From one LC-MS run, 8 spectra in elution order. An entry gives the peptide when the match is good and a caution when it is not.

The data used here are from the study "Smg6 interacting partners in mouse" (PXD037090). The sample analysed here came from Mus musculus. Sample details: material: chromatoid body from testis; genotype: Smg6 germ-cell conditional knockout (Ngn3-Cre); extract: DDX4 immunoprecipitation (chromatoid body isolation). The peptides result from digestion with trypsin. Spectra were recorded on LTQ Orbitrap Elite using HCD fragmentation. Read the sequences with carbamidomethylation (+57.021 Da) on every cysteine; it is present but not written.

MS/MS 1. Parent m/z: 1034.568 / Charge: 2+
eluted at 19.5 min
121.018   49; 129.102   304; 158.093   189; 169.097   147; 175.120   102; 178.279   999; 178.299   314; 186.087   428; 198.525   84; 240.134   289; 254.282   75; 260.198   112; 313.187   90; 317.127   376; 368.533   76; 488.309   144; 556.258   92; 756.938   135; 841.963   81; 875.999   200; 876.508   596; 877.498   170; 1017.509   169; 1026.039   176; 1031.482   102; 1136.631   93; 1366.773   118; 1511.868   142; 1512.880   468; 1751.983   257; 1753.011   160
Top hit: NAMPAAPSKDQVQLKDLLK as its M+1 isotope
Conf.: 35%
Other contenders: NAMPAAPSKDQVQ(deam)LKDLLK, probability 25%; NAMPAAPSKDQ(deam)VQLKDLLK, probability 25%
A deamidated peptide is hard to tell from a heavier isotope of the unmodified one.
Species: Mus musculus
Peak annotations for the leading candidate:
| m/z | ion |
|---|---|
| 129.10 | y1-H2O |
| 158.09 | a2 |
| 186.09 | b2 |
| 240.13 | int PAA |
| 260.20 | y2 |
| 313.19 | int PSK |
| 317.13 | b3 |
| 488.31 | y4 |
| 556.26 | b6 |
| 876.00 | y16++ |
| 876.51 | y16++ M+1 |
| 1511.87 | y13 |
| 1512.88 | y13 M+1 |

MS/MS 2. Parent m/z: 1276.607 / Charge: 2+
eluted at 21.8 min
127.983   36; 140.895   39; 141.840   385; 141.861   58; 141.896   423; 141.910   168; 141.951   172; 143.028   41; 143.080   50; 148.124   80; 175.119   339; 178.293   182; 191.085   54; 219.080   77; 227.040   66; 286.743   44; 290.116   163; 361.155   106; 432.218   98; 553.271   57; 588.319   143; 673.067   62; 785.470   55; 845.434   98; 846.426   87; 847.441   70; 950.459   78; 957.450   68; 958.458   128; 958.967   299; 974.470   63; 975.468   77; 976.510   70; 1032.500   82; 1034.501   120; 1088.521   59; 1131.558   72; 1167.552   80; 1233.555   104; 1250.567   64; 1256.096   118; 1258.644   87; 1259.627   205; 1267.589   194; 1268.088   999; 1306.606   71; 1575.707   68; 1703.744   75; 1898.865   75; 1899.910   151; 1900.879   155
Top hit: SMAAQFPVQNNLFEEQERQER as its M+1 isotope
Conf.: 75%
Other contenders: SMAAQFPVQN(deam)NLFEEQERQER, probability 10%; SMAAQFPVQNN(deam)LFEEQERQER, probability 10%
A deamidated peptide is hard to tell from a heavier isotope of the unmodified one.
Species: Mus musculus
Peak annotations for the leading candidate:
| m/z | ion |
|---|---|
| 175.12 | y1 |
| 191.09 | a2 |
| 219.08 | b2 |
| 290.12 | b3 |
| 361.16 | b4 |
| 432.22 | y3 |
| 553.27 | int PVQNN |
| 588.32 | y4 |
| 845.43 | y6 |
| 957.45 | y7-NH3 |
| 958.46 | y15++ |
| 958.97 | y15++ M+1 |
| 974.47 | y7 |
| 975.47 | y7 M+1 |
| 1131.56 | y18++ |
| 1233.56 | y9-NH3 |
| 1250.57 | y9 |
| 1267.59 | precursor-NH3++ |
| 1268.09 | precursor-NH3++ M+1 |
| 1898.87 | y15-NH3 |

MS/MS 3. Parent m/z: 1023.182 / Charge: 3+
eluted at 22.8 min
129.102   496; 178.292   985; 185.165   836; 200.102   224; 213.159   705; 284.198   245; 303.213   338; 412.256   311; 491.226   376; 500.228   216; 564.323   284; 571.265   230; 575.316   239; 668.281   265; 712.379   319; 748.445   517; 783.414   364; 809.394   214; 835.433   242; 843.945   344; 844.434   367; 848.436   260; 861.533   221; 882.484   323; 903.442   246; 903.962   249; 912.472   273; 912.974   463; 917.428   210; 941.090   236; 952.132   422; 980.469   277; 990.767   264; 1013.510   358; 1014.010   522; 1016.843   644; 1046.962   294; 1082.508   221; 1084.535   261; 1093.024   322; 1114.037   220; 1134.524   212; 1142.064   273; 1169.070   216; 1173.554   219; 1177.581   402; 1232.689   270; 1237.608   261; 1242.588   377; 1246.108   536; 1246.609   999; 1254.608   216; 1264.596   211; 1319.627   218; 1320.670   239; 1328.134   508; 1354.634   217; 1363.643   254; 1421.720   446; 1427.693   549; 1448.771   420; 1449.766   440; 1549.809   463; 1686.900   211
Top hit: VIAQYHAVMNDHHTSEEELLAIFNRK as its M+2 isotope
Conf.: 99%
Species: Mus musculus
Peak annotations:
| m/z | ion |
|---|---|
| 129.10 | y1-H2O |
| 185.17 | a2 |
| 200.10 | int AQ |
| 213.16 | b2 |
| 284.20 | b3 |
| 303.21 | y2 |
| 412.26 | b4 |
| 500.23 | int AQYH |
| 564.32 | y4 |
| 575.32 | b5 |
| 712.38 | b6 |
| 748.45 | y6 |
| 783.41 | b7 |
| 809.39 | b14++ |
| 835.43 | y14-NH3++ |
| 843.95 | y14++ |
| 861.53 | y7 |
| 882.48 | b8 |
| 903.96 | y15-NH3++ |
| 912.47 | y15++ |
| 912.97 | y15++ M+1 |
| 917.43 | b16++ |
| 1013.51 | b9 |
| 1016.84 | precursor-NH3+++ |
| 1142.06 | y19++ |
| 1169.07 | y20-NH3++ |
| 1177.58 | y20++ |
| 1232.69 | y10 |
| 1237.61 | y21-NH3++ |
| 1242.59 | b11 |
| 1246.11 | y21++ |
| 1246.61 | y21++ M+1 |
| 1448.77 | y12 |
| 1449.77 | y12 M+1 |
| 1549.81 | y13 |
| 1686.90 | y14 |

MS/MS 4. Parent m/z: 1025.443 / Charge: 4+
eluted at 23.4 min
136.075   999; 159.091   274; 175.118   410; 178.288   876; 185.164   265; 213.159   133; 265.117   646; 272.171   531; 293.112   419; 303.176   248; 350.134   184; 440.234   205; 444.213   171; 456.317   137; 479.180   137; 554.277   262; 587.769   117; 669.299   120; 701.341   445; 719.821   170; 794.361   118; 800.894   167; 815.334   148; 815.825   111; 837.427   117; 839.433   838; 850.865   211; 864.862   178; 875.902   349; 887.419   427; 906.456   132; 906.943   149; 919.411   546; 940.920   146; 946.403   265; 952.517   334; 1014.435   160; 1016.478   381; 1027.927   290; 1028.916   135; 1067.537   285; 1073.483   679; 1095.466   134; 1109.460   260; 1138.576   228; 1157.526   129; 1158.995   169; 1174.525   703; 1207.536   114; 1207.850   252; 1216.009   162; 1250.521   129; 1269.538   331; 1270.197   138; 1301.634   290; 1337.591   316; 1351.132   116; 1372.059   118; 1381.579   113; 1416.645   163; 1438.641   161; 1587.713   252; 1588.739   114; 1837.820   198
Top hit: YEGEWADDQRHGQGVYYYVNNDTYTGEWFNHQR as its M+1 isotope
Conf.: 98%
Species: Mus musculus
Peak annotations:
| m/z | ion |
|---|---|
| 136.08 | imm. Y |
| 159.09 | imm. W |
| 175.12 | y1 |
| 265.12 | a2 |
| 293.11 | b2 |
| 303.18 | y2 |
| 350.13 | b3 |
| 440.23 | y3 |
| 444.21 | y6++ |
| 479.18 | b4 |
| 554.28 | y4 |
| 587.77 | y9++ |
| 669.30 | y10++ |
| 701.34 | y5 |
| 719.82 | y11++ |
| 815.33 | b14++ |
| 864.86 | b15++ |
| 887.42 | y6 |
| 940.92 | y15++ |
| 946.40 | b16++ |
| 1016.48 | y7 |
| 1027.93 | b17++ |
| 1073.48 | y8 |
| 1095.47 | y17-NH3++ |
| 1109.46 | b18++ |
| 1159.00 | b19++ |
| 1174.53 | y9 |
| 1216.01 | b20++ |
| 1337.59 | y10 |
| 1372.06 | b23-H2O++ |
| 1438.64 | y11 |

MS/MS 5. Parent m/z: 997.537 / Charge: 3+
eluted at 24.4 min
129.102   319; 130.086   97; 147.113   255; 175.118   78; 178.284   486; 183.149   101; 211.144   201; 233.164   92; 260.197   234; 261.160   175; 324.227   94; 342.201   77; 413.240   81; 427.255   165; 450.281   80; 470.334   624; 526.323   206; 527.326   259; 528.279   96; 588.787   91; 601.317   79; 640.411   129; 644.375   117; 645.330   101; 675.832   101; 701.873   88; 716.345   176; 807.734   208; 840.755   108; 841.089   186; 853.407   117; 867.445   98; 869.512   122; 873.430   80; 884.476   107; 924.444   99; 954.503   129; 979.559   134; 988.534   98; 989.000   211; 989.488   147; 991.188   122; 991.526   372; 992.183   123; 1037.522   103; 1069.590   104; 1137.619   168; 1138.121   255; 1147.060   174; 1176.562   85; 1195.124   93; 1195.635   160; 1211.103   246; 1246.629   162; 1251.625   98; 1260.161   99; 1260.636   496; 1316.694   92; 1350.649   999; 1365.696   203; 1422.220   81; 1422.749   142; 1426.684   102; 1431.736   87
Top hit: KTELEDHSVHLLFSANRWEQVPLIK as its M+1 isotope
Conf.: 65%
Other contenders: KTELEDHSVHLLFSANRWEQ(deam)VPLIK, probability 10%; KTELEDHSVHLLFSAN(deam)RWEQVPLIK, probability 10%
A deamidated peptide is hard to tell from a heavier isotope of the unmodified one.
Species: Mus musculus
Peak annotations for the leading candidate:
| m/z | ion |
|---|---|
| 129.10 | y1-H2O |
| 130.09 | y1-NH3 |
| 147.11 | y1 |
| 260.20 | y2 |
| 324.23 | int PLI |
| 470.33 | y4 |
| 588.79 | b10++ |
| 601.32 | b5 |
| 645.33 | b11++ |
| 701.87 | b12++ |
| 716.35 | b6 |
| 853.41 | b7 |
| 954.50 | y24+++ |
| 991.19 | precursor-H2O+++ |
| 991.53 | precursor-NH3+++ |
| 1137.62 | y19++ |
| 1138.12 | y19++ M+1 |
| 1147.06 | b19++ |
| 1176.56 | b10 |
| 1195.12 | y20++ |
| 1195.64 | y20++ M+1 |
| 1211.10 | b20++ |
| 1251.63 | b21-H2O++ |
| 1260.64 | b21++ |
| 1365.70 | b23++ |
| 1422.22 | b24++ |
| 1422.75 | y24-NH3++ |

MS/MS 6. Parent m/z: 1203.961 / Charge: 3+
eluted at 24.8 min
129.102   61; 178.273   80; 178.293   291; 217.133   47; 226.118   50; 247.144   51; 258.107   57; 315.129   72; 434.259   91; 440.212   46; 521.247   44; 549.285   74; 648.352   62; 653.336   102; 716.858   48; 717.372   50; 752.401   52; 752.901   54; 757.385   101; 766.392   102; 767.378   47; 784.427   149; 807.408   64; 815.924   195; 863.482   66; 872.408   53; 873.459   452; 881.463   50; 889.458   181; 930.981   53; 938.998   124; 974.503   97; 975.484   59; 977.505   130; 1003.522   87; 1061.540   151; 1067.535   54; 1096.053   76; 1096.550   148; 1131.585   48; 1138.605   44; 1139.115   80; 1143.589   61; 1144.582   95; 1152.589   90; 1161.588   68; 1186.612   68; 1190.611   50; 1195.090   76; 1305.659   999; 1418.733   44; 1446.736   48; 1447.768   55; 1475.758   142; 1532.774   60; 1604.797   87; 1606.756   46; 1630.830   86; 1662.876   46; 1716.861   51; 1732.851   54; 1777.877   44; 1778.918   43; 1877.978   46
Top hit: LKEQLNHNPSPSSVVFVQEGLPFSTPQVDSSIK as its M+1 isotope
Conf.: 99%
Species: Mus musculus
Peak annotations:
| m/z | ion |
|---|---|
| 129.10 | y1-H2O |
| 226.12 | int PQ |
| 247.14 | int VF |
| 258.11 | int EQ |
| 315.13 | int QEG |
| 434.26 | y4 |
| 440.21 | int PQVD |
| 549.29 | y5 |
| 648.35 | y6 |
| 653.34 | y12++ |
| 716.86 | b13++ |
| 757.39 | b14-H2O++ |
| 766.39 | b14++ |
| 807.41 | b15-NH3++ |
| 815.92 | b15++ |
| 863.48 | b7 |
| 873.46 | y8 |
| 889.46 | b16++ |
| 939.00 | b17++ |
| 974.50 | y9 |
| 977.51 | b8 |
| 1061.54 | y10 |
| 1067.54 | b19++ |
| 1096.05 | b20++ |
| 1096.55 | b20++ M+1 |
| 1143.59 | b10-H2O |
| 1144.58 | b10-NH3 |
| 1152.59 | b21++ |
| 1161.59 | b10 |
| 1190.61 | y11-H2O |
| 1305.66 | y12 |
| 1418.73 | y13 |
| 1475.76 | y14 |
| 1604.80 | y15 |
| 1630.83 | b15 |
| 1732.85 | y16 |
| 1777.88 | b16 |

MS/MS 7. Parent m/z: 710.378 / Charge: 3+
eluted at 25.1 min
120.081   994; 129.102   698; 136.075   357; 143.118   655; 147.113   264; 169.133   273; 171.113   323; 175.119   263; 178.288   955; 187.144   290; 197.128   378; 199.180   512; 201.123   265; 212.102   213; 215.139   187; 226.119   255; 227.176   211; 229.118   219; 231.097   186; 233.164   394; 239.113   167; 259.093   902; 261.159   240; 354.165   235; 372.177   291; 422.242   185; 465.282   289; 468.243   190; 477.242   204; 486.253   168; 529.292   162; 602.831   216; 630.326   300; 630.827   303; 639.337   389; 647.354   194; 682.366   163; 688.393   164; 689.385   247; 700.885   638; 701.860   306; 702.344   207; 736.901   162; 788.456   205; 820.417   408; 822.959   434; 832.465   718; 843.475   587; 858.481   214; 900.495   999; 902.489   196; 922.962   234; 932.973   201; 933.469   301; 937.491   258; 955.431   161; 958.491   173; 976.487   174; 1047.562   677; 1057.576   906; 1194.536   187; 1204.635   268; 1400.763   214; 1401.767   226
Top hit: GILDGNSAPVFPQPFGVKER as its M+1 isotope
Conf.: 90%
Species: Mus musculus
Peak annotations:
| m/z | ion |
|---|---|
| 120.08 | imm. F |
| 143.12 | a2 |
| 171.11 | b2 |
| 175.12 | y1 |
| 529.29 | y9++ |
| 602.83 | y10++ |
| 700.89 | y12++ |
| 832.47 | y7 |
| 922.96 | y17++ |
| 1057.58 | y9 |
| 1204.64 | y10 |
| 1400.76 | y12 |
| 1401.77 | y12 M+1 |

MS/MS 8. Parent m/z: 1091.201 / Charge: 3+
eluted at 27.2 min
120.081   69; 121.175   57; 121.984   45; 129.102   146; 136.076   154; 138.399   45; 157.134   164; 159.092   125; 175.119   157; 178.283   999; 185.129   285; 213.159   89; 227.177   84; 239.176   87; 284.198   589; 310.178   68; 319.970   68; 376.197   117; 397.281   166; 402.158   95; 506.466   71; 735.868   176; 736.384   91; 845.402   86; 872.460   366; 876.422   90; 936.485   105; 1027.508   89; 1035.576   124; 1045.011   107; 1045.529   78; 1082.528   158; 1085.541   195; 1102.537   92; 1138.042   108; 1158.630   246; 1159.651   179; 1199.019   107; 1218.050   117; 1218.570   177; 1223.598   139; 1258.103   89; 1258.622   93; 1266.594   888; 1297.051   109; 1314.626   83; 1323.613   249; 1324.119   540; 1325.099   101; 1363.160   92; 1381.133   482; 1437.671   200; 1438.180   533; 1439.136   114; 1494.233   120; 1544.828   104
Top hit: ALVLLDNPCADETDYRQEALVQMAHLER as its M+1 isotope
Conf.: 90%
Species: Mus musculus
Peak annotations:
| m/z | ion |
|---|---|
| 136.08 | imm. Y |
| 157.13 | a2 |
| 175.12 | y1 |
| 185.13 | b2 |
| 213.16 | int LV |
| 227.18 | int LL |
| 284.20 | b3 |
| 397.28 | b4 |
| 872.46 | y14++ |
| 1045.01 | y17++ |
| 1102.54 | y18++ |
| 1138.04 | y19++ |
| 1218.05 | y20++ |
| 1258.10 | b22++ |
| 1266.59 | y21++ |
| 1314.63 | b23-H2O++ |
| 1323.61 | b23++ |
| 1324.12 | b23++ M+1 |
| 1381.13 | y23++ |
| 1437.67 | y24++ |
| 1438.18 | y24++ M+1 |
| 1494.23 | y25++ |